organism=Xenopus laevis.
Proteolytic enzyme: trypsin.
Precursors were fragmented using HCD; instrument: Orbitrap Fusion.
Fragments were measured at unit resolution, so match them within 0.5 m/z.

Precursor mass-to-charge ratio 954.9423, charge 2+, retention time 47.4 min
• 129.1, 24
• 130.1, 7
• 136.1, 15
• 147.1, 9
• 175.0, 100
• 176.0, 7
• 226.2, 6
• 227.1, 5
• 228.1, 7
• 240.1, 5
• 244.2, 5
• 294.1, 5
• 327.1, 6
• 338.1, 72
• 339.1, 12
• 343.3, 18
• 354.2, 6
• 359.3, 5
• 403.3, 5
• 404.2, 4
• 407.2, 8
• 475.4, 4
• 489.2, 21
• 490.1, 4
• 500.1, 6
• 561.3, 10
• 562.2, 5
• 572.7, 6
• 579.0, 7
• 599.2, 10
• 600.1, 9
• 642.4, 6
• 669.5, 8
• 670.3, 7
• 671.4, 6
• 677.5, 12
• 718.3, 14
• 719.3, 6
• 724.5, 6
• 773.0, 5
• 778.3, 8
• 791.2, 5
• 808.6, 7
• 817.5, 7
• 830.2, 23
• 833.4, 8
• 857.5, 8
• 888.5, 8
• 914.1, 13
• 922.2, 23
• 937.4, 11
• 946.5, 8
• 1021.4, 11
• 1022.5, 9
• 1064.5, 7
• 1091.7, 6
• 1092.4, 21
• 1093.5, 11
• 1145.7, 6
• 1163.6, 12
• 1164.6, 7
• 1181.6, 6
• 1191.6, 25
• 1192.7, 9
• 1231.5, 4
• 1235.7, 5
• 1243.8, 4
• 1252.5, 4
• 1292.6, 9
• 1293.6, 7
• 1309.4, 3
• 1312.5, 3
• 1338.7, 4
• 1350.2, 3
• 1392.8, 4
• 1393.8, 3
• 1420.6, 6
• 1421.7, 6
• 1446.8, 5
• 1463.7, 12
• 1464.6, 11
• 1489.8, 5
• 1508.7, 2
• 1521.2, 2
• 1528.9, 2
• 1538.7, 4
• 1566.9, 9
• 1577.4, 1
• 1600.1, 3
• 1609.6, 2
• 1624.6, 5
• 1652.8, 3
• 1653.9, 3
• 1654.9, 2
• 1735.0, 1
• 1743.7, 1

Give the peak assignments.
175.0: y1, 338.1: y2, 489.2: y3, 718.3: y5, 817.5: y6, 888.5: y7, 677.5: b5, 778.3: b6, 1021.4: b9, 1092.4: b10, 1191.6: b11, 1292.6: b12, 1420.6: b13, 599.2: y4-H2O, 1064.5: a10, 1163.6: a11, 136.1: Imm-Y, 490.1: y3 13C, 719.3: y5 13C, 1022.5: b9 13C, 1093.5: b10 13C, 1192.7: b11 13C, 1293.6: b12 13C, 1421.7: b13 13C

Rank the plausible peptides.
EYRDLTTAAAVTQC[+47.9847]YR, 0.90